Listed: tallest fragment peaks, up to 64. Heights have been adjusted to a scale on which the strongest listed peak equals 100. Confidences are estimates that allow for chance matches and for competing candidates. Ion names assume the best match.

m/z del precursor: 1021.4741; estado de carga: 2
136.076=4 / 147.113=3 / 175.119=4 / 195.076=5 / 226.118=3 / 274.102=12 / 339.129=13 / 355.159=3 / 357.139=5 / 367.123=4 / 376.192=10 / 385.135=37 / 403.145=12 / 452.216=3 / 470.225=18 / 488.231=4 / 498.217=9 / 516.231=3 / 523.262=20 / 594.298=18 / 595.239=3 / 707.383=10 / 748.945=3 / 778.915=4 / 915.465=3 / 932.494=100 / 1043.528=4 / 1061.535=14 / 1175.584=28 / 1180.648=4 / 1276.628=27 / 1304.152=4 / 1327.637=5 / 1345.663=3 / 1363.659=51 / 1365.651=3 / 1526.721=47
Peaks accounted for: 175.12 -> y1 | 376.19 -> y3 | 523.26 -> y4 | 594.30 -> y5 | 707.38 -> y6 | 932.49 -> y8 | 1061.54 -> y9 | 1175.58 -> y10 | 1276.63 -> y11 | 1363.66 -> y12 | 1526.72 -> y13 | 403.15 -> b4 | 516.23 -> b5 | 915.47 -> y8-NH3 | 1043.53 -> y9-H2O | 385.14 -> b4-H2O | 498.22 -> b5-H2O | 488.23 -> a5 | 226.12 -> int(PQ) | 274.10 -> int(TGD) | 355.16 -> int(EPQ) | 136.08 -> Y immonium
Best match: ETGDIYSTNEPQLAFNSR (99%)
PTMs: none
Calculated monoisotopic mass: 2040.9389 Da
Error: -2.6 ppm
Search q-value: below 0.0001
From protein: 26S proteasome non-ATPase regulatory subunit 3 (KK1_032105, A0A151RUU9)
Location: 417-434
Observed mass: 2040.934 Da
Stretches of unproven order: E1-D4, P11-Q12, N16-S17

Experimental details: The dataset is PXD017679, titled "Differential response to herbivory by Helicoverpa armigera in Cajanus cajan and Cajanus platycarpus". Species of origin: Cajanus cajan. Leaf proteomes of pod borer susceptible Cajanus cajan and resistant wild relative Cajanus platycarpus are compared after Helicoverpa armigera herbivory. The design likely includes control and herbivore-fed leaves at time points such as 96 h. Enzyme: trypsin. The mass spectrometer used for acquisition was Q Exactive HF.